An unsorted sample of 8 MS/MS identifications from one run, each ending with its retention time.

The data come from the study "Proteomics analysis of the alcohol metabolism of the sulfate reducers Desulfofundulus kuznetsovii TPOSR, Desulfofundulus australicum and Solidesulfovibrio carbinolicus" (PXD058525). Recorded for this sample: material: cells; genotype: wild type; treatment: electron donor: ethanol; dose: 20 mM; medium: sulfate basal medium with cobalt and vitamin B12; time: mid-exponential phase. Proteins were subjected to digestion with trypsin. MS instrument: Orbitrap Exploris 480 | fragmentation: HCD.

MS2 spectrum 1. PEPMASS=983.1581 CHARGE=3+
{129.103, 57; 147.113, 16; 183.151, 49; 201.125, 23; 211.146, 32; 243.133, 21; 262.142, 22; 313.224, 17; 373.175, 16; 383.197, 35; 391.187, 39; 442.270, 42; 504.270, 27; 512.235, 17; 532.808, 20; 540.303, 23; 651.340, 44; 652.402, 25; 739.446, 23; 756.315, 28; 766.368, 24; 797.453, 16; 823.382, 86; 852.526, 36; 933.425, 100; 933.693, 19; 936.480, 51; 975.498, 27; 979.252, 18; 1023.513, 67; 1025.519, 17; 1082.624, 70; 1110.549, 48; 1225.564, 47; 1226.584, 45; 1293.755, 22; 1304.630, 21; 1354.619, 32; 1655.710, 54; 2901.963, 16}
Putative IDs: {"IAKEPISLETPIGDEEDSSLGDFIEDK": "99%"}
Peak identities: 129.10 -> y1-H2O, 147.11 -> y1, 183.15 -> int PI-CO, 201.13 -> int IS, 211.15 -> int PI, 243.13 -> int LE, 262.14 -> y2, 313.22 -> b3, 373.18 -> y3-H2O, 383.20 -> int PIGD, 391.19 -> y3, 442.27 -> b4, 504.27 -> y4, 512.24 -> int PIGDE, 532.81 -> b10-H2O²⁺, 651.34 -> y5, 652.40 -> b6, 739.45 -> b7, 766.37 -> y6, 823.38 -> y7, 852.53 -> b8, 933.43 -> y17²⁺, 936.48 -> y8, 1023.51 -> y9, 1082.62 -> b10, 1110.55 -> y10, 1225.56 -> y11, 1354.62 -> y12, 1655.71 -> y15
RT (min): 35.4

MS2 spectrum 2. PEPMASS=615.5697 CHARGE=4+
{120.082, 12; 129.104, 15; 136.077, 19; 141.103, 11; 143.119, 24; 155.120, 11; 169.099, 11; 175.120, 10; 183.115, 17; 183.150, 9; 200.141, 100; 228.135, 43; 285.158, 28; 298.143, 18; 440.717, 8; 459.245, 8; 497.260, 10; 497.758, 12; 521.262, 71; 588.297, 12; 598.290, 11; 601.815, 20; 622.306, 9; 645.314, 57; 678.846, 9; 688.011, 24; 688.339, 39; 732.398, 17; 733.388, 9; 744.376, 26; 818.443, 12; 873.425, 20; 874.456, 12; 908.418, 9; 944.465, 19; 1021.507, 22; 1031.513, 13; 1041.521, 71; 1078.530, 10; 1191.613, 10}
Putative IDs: {"NLGLPEDQKFYLPAEVGEHFR": "99%"}
Peak identities: 120.08 -> imm. F, 136.08 -> imm. Y, 141.10 -> int PA-CO, 169.10 -> int PA, 175.12 -> y1, 200.14 -> a2, 228.14 -> b2, 285.16 -> b3, 298.14 -> int PAE, 459.25 -> y3, 521.26 -> y9²⁺, 588.30 -> y4, 598.29 -> int PEDQK, 645.31 -> y5, 688.01 -> y17³⁺, 744.38 -> y6, 873.43 -> y7, 944.47 -> y8, 1031.51 -> y17²⁺, 1041.52 -> y9
RT (min): 32.0

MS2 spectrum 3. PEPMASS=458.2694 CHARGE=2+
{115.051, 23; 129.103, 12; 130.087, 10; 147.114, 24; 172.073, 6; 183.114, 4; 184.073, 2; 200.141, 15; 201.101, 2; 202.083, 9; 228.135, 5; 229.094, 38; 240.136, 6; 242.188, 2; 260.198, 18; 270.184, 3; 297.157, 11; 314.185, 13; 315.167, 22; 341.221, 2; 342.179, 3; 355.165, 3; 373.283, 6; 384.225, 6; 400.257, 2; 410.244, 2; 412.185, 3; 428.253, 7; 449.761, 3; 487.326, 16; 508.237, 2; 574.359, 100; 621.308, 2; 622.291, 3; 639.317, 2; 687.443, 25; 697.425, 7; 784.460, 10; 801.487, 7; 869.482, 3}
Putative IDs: {"GGNISNLLK": "99%"}
Peak identities: 115.05 -> b2, 129.10 -> y1-H2O, 130.09 -> y1-NH3, 147.11 -> y1, 172.07 -> int GN, 184.07 -> int SN-H2O, 200.14 -> int NI-CO, 201.10 -> a3, 202.08 -> int SN, 228.14 -> int NI, 229.09 -> b3, 242.19 -> y2-H2O, 260.20 -> y2, 297.16 -> int NIS-H2O, 314.19 -> a4, 315.17 -> int NIS, 341.22 -> int NLL, 342.18 -> b4, 373.28 -> y3, 412.19 -> b5-NH3, 428.25 -> int ISNL, 487.33 -> y4, 574.36 -> y5, 639.32 -> b7-NH3, 687.44 -> y6, 784.46 -> y7-NH3, 801.49 -> y7
RT (min): 22.3

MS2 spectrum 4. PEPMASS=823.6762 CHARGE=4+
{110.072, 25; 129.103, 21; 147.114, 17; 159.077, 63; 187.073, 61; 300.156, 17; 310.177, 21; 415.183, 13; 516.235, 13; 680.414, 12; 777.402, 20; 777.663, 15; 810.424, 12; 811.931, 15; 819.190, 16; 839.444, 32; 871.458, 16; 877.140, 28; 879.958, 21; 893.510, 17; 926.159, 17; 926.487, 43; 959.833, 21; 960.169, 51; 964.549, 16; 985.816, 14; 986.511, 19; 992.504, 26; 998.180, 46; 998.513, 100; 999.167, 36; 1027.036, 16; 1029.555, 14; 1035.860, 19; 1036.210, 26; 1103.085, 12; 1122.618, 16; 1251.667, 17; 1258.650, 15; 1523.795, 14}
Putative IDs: {"DALDTFLSSHFSVLHVDGVESAADNKLLYK": "99%"}
Peak identities: 110.07 -> imm. H, 129.10 -> y1-H2O, 147.11 -> y1, 159.08 -> a2, 187.07 -> b2, 300.16 -> b3, 310.18 -> y2, 415.18 -> b4, 516.24 -> b5, 810.42 -> y22³⁺, 839.44 -> y23³⁺, 871.46 -> y16-NH3²⁺, 877.14 -> y24³⁺, 879.96 -> y16²⁺, 893.51 -> y7, 926.16 -> y25³⁺, 926.49 -> y25³⁺ M+1, 959.83 -> y26³⁺, 960.17 -> y26³⁺ M+1, 964.55 -> y8, 998.18 -> y27³⁺, 998.51 -> y27³⁺ M+1, 1029.56 -> y19²⁺, 1035.86 -> y28³⁺, 1103.09 -> y20²⁺, 1122.62 -> y10, 1251.67 -> y11, 1258.65 -> y23²⁺
RT (min): 41.1

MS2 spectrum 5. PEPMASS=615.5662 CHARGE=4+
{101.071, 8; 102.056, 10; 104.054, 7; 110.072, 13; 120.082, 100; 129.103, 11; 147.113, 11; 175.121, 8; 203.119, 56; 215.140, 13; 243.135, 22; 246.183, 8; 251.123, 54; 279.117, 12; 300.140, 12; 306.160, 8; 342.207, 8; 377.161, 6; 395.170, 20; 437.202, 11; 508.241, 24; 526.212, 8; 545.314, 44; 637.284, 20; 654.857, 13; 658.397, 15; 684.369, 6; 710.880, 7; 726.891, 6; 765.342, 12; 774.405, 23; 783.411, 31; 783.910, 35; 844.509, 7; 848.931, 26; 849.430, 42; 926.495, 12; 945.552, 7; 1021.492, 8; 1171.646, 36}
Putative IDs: {"IEVLAERDPKEATLEQEAMMR": "99%"}
Peak identities: 101.07 -> imm. Q, 102.06 -> imm. E, 104.05 -> imm. M, 175.12 -> y1, 215.14 -> a2, 243.14 -> b2, 306.16 -> y2, 342.21 -> b3, 437.20 -> y3, 508.24 -> y4, 637.28 -> y5, 726.89 -> b13²⁺, 765.34 -> y6, 926.50 -> b8
Likely co-fragmented peptide: FMEQHPETSVLPMAVK (3+), giving 147.11 -> y1, 246.18 -> y2, 279.12 -> b2, 545.31 -> y5, 658.40 -> y6, 945.55 -> y9, 1171.65 -> y11
RT (min): 25.3

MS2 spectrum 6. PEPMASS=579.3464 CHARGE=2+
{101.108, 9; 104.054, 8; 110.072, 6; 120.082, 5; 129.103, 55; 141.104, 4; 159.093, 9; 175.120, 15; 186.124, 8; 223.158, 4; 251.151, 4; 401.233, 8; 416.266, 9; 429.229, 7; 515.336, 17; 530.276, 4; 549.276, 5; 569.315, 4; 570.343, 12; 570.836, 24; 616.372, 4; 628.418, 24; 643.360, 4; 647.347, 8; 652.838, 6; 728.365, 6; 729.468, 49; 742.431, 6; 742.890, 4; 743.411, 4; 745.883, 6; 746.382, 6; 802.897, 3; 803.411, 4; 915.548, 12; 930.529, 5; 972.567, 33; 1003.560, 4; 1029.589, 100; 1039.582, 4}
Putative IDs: {"KGGWTLVQLR": "99%"}
Peak identities: 101.11 -> a1, 159.09 -> imm. W, 175.12 -> y1, 186.12 -> b2, 401.23 -> a4, 416.27 -> y3, 429.23 -> b4, 515.34 -> y4, 530.28 -> b5, 570.34 -> parent-H2O²⁺, 570.84 -> parent-NH3²⁺, 628.42 -> y5, 643.36 -> b6, 729.47 -> y6, 742.43 -> b7, 915.55 -> y7, 972.57 -> y8, 1029.59 -> y9
RT (min): 25.6

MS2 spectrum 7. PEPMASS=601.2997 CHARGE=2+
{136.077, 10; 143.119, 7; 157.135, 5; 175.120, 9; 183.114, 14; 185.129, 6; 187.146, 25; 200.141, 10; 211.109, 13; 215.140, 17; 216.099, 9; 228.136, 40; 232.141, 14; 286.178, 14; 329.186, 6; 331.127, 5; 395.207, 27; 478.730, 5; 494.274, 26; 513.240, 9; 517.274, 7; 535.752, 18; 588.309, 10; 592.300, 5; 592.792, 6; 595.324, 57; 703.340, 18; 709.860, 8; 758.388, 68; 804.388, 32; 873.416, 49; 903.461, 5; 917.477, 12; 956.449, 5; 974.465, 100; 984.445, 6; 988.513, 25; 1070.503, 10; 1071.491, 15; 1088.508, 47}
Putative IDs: {"INTDYTVYGR": "99%"}
Peak identities: 136.08 -> imm. Y, 175.12 -> y1, 200.14 -> a2, 211.11 -> b2-NH3, 216.10 -> int NT, 228.14 -> b2, 232.14 -> y2, 329.19 -> b3, 331.13 -> int NTD, 395.21 -> y3, 478.73 -> y8-H2O²⁺, 494.27 -> y4, 535.75 -> y9-H2O²⁺, 592.30 -> parent-H2O²⁺, 592.79 -> parent-NH3²⁺, 595.32 -> y5, 758.39 -> y6, 873.42 -> y7, 956.45 -> y8-H2O, 974.47 -> y8, 1070.50 -> y9-H2O, 1071.49 -> y9-NH3, 1088.51 -> y9
Likely co-fragmented peptide: TLALTGEGVEGR (2+), giving 215.14 -> b2, 286.18 -> b3, 517.27 -> y5, 703.34 -> y7, 804.39 -> y8, 917.48 -> y9, 988.51 -> y10
RT (min): 19.7

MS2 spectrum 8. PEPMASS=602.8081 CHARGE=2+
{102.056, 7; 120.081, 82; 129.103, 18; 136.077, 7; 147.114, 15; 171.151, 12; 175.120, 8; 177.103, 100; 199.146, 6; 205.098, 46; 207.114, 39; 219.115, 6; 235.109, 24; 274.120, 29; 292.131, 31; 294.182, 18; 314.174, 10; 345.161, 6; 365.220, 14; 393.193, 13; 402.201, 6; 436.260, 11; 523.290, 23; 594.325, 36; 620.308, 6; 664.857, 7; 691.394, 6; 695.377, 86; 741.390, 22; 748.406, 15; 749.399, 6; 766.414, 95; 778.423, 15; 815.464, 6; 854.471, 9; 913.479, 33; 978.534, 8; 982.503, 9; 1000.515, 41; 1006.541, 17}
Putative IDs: {"GFSFATASAAFK": "99%"}
Peak identities: 120.08 -> imm. F, 129.10 -> y1-H2O, 147.11 -> y1, 177.10 -> a2, 205.10 -> b2, 207.11 -> int FS-CO, 219.12 -> int FA, 235.11 -> int FS, 274.12 -> b3-H2O, 292.13 -> b3, 294.18 -> y2, 365.22 -> y3, 436.26 -> y4, 523.29 -> y5, 594.33 -> y6, 695.38 -> y7, 748.41 -> y8-H2O, 766.41 -> y8, 913.48 -> y9, 982.50 -> y10-H2O, 1000.52 -> y10
RT (min): 31.4